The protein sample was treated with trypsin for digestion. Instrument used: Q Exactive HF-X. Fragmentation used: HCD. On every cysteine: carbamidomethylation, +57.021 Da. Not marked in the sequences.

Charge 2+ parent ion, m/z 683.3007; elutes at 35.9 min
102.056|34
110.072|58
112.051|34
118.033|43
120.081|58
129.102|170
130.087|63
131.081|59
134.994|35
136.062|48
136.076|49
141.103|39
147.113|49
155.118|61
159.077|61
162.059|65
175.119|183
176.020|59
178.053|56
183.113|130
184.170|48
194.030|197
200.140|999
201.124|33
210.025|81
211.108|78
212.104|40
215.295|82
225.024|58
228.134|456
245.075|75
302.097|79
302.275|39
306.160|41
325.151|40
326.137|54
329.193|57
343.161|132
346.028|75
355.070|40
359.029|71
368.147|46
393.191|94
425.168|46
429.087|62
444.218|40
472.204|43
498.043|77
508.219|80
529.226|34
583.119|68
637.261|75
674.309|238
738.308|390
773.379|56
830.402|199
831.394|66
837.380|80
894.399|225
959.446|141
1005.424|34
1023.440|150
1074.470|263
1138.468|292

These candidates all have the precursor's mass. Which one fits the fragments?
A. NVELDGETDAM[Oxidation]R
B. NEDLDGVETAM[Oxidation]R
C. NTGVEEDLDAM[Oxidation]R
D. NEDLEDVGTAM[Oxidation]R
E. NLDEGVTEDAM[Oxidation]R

(E)
Matched b and y ions: 6 for A, 4 for B, 3 for C, 4 for D and 13 for E.

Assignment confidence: 0.99
Peak annotations:
175.119  y1
393.191  y3
508.219  y4
637.261  y5
738.308  y6
837.380  y7
894.399  y8
1023.440  y9
1138.468  y10
228.134  b2
343.161  b3
472.204  b4
529.226  b5
329.193  y3-CH4SO
444.218  y4-CH4SO
674.309  y6-CH4SO
773.379  y7-CH4SO
830.402  y8-CH4SO
959.446  y9-CH4SO
1005.424  y9-H2O
1074.470  y10-CH4SO
211.108  b2-NH3
325.151  b3-H2O
326.137  b3-NH3
200.140  a2
183.113  internal-VT-H2O
201.124  internal-VT
245.075  internal-DE
302.097  internal-DEG
102.056  imm E